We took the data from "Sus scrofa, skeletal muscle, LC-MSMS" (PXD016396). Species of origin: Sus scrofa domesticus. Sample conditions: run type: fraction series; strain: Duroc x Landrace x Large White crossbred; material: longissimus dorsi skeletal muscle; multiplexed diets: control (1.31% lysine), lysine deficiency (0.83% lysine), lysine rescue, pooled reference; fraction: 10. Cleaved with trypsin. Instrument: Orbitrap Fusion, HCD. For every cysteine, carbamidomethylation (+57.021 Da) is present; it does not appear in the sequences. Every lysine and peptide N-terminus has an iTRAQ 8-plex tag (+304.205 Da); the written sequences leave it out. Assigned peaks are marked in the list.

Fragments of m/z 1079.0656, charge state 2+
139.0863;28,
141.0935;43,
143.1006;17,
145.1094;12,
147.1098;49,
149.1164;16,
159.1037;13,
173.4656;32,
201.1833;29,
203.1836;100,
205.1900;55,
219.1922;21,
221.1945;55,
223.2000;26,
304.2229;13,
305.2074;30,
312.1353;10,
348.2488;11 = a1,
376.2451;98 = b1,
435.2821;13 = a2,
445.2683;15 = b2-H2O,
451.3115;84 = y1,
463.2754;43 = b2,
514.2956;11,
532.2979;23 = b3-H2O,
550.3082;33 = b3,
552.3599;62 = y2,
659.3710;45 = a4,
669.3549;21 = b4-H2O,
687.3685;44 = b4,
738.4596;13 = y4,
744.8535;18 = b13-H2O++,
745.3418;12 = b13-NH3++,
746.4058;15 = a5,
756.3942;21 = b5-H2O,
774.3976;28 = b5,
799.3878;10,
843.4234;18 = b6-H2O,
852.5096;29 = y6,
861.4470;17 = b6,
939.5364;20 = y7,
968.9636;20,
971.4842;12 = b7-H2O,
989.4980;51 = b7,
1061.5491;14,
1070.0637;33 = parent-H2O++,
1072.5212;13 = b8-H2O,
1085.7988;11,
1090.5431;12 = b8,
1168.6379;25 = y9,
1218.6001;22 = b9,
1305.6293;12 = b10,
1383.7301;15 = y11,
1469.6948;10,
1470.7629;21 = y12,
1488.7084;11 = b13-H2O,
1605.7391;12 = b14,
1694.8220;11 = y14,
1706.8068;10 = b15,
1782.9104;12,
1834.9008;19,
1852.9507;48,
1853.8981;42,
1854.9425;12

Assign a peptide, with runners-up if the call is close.
ASSHSSQTQSGGSVTK, probability 0.99

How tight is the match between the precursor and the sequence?
theoretical_mz=1079.0714; error=-5.4 ppm.

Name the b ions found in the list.
b1, b2, b3, b4, b5, b6, b7, b8, b9, b10, b14 and b15.